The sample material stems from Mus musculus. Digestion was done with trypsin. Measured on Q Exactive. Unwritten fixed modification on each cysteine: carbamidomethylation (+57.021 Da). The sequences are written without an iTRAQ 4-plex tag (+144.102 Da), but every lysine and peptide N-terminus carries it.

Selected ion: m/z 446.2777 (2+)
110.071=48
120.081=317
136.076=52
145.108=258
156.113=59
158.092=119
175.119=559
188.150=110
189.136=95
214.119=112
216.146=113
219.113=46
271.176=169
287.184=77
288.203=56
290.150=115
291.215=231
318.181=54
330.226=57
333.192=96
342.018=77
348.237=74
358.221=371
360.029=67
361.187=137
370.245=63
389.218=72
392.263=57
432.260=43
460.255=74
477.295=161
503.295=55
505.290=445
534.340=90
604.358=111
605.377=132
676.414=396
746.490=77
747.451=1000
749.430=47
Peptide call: AAAFVLR
Estimated confidence: confident
Competing matches: -
Modified residues: only the fixed ones
Formula: C39[13C]3H70N11[15N]O9
Precursor mass error: -5.7 ppm
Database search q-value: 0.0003
From protein: Sperm-associated antigen 6 (Spag6, Q9JLI7)
Location: 102-108
Species: Mus musculus
Annotated peaks:
175.119: y1+
288.203: y2+
534.340: y4+
605.377: y5+
676.414: y6+
216.146: b1+
287.184: b2+
358.221: b3+
505.290: b4+
604.358: b5+
158.092: y1-NH3+
271.176: y2-NH3+
370.245: y3-NH3+
188.150: a1+
330.226: a3+
477.295: a4+
219.113: int. AF
290.150: int. AAF
318.181: int. AFV
389.218: int. AAFV
120.081: Imm-F
145.108: cleaved tag